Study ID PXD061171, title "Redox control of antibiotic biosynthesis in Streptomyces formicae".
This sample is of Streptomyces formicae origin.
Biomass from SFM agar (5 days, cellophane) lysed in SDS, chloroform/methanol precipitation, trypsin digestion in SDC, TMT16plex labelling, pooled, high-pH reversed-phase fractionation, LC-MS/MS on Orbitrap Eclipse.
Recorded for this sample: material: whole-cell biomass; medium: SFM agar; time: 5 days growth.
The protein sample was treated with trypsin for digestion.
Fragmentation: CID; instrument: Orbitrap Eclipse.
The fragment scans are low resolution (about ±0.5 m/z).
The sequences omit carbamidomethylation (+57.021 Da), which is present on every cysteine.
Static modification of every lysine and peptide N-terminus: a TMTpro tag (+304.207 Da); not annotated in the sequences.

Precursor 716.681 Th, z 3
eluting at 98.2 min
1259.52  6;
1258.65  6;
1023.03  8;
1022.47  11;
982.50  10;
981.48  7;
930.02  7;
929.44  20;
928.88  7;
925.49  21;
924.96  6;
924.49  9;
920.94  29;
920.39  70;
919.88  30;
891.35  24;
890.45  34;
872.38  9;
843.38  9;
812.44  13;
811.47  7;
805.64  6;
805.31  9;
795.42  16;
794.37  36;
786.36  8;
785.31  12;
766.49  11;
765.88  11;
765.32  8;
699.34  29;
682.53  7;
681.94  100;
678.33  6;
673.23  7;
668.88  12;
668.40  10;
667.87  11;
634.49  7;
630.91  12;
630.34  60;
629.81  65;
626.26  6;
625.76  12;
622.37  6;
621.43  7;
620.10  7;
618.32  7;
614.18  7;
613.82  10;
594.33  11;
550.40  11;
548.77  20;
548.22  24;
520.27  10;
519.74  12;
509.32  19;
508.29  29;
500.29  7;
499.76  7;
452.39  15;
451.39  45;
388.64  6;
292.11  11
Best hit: ELSCPFGYPDLTTAWS - 90%
Chemical formula: C92[13C]7H143N19[15N]2O30S; Calculated mass: 2147.0206 Da; Intensity explained: 23%; Organism: Streptomyces formicae; Neutral mass: 2147.021 Da; Peptide ends: one end was not made by the enzyme; Order taken from the database: E1-S3, P5-Y8, P9-T12, T13-A14
What each peak is: {"292.11": "y2", "890.45": "y8", "634.49": "b3", "794.37": "b4", "1258.65": "b8", "629.81": "b8^2", "843.38": "b12^2", "929.44": "b14^2", "1022.47": "b15^2", "919.88": "b14-18^2", "795.42": "b4 13C"}